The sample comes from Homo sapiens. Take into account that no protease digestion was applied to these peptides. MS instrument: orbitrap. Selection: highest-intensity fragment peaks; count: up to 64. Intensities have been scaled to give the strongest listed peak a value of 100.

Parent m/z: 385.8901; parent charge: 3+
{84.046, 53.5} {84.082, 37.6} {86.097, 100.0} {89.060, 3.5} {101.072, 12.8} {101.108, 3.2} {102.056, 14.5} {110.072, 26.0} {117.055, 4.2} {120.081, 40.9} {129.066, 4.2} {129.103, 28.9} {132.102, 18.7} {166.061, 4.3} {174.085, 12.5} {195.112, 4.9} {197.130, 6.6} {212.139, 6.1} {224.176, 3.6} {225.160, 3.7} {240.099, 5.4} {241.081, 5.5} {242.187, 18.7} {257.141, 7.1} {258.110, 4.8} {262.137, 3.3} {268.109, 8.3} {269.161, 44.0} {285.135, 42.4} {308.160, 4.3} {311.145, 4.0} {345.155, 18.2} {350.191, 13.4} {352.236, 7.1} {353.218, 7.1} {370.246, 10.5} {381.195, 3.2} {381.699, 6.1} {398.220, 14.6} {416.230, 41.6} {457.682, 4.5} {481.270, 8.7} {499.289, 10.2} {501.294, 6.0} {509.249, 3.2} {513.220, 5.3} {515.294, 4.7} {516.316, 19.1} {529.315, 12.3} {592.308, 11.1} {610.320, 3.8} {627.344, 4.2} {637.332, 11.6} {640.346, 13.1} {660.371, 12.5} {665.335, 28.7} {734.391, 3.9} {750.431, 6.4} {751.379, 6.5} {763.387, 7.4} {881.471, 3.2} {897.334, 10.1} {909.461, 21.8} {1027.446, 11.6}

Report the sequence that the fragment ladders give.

The precursor's neutral mass is 1154.648 Da, given m/z 385.8901 and charge 3+.

Take water plus a proton (19.018) as the start and read the y series from the C-terminus:
y1 132.102: +113.084 = L/I
y2 269.161: +137.059 = H
y3 416.230: +147.069 = F
y4 529.315: +113.085 = L/I
Last y -> MH+ (whole peptide): 626.34 = an unread stretch

b series | from N-terminus | start H+ (1.007):
b2 242.187: +241.180 = a gap that could be K + L/I
b3 370.246: +128.059 = Q
b4 499.289: +129.043 = E
b5 627.344: +128.055 = Q

That gives <241.180>QEQLFHL; these steps do not settle the rest. Leu and Ile weigh the same, so both are written L.

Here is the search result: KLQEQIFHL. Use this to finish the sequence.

KL weighs 241.179, for the gap of 241.180.
Whole peptide: calculated 1154.645 Da, measured 1154.648.

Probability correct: 99%
Labelled peaks: 84.05 is Imm-E-H2O; 84.08 is Imm-K-NH3; 86.10 is Imm-L/I; 101.07 is Imm-Q; 101.11 is a1; 102.06 is Imm-E; 110.07 is Imm-H; 120.08 is Imm-F; 132.10 is y1; 224.18 is b2-H2O; 225.16 is b2-NH3; 240.10 is internal QE-H2O; 242.19 is b2; 257.14 is internal FH-CO; 258.11 is internal QE; 269.16 is y2; 285.14 is internal FH; 352.24 is b3-H2O; 353.22 is b3-NH3; 370.25 is b3; 398.22 is y3-H2O; 416.23 is y3; 499.29 is b4; 529.32 is y4; 610.32 is b5-NH3; 627.34 is b5; 640.35 is y5-NH3